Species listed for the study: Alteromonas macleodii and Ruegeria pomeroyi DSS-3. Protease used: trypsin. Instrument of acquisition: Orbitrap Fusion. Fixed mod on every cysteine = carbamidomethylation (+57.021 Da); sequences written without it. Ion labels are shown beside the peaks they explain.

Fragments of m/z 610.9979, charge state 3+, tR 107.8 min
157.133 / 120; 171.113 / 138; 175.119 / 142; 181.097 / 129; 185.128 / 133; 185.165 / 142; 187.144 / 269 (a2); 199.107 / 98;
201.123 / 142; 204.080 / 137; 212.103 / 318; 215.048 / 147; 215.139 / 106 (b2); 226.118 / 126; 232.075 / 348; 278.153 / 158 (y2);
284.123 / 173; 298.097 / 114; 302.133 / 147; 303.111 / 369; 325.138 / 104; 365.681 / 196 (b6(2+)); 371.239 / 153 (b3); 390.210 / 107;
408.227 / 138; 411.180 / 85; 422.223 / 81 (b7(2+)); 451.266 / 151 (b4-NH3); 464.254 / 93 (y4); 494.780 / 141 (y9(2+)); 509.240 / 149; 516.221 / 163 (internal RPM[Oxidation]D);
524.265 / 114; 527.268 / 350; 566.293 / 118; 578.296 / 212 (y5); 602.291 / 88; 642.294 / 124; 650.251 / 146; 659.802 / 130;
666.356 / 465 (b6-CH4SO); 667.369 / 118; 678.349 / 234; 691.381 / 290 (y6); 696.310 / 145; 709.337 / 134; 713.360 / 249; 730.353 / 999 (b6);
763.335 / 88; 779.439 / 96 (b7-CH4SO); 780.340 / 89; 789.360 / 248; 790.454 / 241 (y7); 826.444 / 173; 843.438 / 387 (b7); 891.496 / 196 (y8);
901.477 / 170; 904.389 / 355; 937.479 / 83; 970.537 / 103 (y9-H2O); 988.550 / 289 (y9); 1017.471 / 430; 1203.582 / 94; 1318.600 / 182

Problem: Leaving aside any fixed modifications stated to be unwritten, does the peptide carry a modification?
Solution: Yes, this peptide carries oxidation on M5.

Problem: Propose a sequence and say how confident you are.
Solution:
  TLRPM[Oxidation]DLPTVINSVMK - near certain
Further peaks fit a co-eluting peptide: ACAIVDSVLDFDHASGR, 3+, precursor 611.62. Ions: y1 175.119, b2 232.075, b3 303.111, y4 390.210, y5 527.268, y6 642.294, y7 789.360, y8 904.389, y9 1017.471, y11 1203.582, y12 1318.600